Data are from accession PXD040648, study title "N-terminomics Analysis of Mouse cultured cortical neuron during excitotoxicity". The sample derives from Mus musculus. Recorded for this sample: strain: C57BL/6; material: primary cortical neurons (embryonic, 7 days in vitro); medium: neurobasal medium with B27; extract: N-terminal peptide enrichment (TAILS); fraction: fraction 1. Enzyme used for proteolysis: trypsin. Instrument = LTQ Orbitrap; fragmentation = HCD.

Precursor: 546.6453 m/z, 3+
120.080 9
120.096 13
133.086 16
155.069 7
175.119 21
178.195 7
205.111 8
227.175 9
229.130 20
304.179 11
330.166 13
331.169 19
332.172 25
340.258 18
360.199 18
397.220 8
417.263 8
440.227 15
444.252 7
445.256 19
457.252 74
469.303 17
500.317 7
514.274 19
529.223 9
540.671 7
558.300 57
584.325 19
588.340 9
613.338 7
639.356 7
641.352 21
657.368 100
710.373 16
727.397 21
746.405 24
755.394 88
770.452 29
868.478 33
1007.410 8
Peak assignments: 175.119 is y1, 360.199 is y4, 457.252 is y5, 229.130 is y5²⁺, 558.300 is y6, 657.368 is y7, 770.452 is y8, 227.175 is b2, 340.258 is b3, 469.303 is b4, 584.325 is b5, 641.352 is b6, 755.394 is b7, 868.478 is b8, 440.227 is y5-NH3, 639.356 is y7-H2O, 727.397 is a7
Candidate peptides:
1. (+28.03)-VVLEDGNLLVTPGAGR	90%
Chemical formula: C72H124N20O23
Matched intensity: 67%
Bond coverage: 12 of 15
Protein match: Dihydropyrimidinase-related protein 4 (Dpysl4, O35098)
Position in protein: 452-467
Precursor neutral mass: 1636.914 Da